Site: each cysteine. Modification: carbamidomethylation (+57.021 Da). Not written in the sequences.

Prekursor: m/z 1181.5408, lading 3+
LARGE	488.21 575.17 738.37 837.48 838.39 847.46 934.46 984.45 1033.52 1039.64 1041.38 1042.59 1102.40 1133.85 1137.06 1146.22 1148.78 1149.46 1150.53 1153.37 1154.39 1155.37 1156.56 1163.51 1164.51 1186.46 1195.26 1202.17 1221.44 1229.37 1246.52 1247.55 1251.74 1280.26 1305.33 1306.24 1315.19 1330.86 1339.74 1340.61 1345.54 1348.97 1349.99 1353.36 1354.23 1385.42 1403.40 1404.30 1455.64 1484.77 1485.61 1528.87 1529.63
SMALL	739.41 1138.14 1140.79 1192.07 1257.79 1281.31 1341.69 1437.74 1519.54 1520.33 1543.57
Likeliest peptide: IVYEEGGVSPAGSPSQENDDEEVLGFVYSPDEK, probable, 90%
PTMs: none; Formula: C154H228N36O60; Explained intensity: 53%; Bond coverage: 12 of 32
Peaks accounted for:
488.21: y(4)
575.17: y(5)
738.37: y(6)
837.48: y(7)
984.45: y(8)
1041.38: y(9)
1154.39: y(10)
1149.46: y(20)^2
1221.44: y(22)^2
1305.33: y(24)^2
1348.97: y(25)^2
1455.64: y(28)^2
847.46: b(8)
934.46: b(9)
1102.40: b(11)
1246.52: b(13)
1195.26: b(23)^2
1251.74: b(24)^2
1280.26: b(25)^2
1403.40: b(27)^2
1484.77: b(28)^2
1339.74: y(25)-H2O^2
1519.54: y(29)^2 or b(29)-H2O^2
739.41: y(6) 13C
838.39: y(7) 13C
1155.37: y(10) 13C

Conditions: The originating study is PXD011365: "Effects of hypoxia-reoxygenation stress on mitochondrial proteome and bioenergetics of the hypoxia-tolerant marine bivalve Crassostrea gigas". The sample is from Magallana gigas. Conditions of this sample: material: gill mitochondria; extract: phosphoprotein-enriched mitochondrial proteins. Proteins were digested with trypsin. The fragment scans are low resolution (about ±0.5 m/z).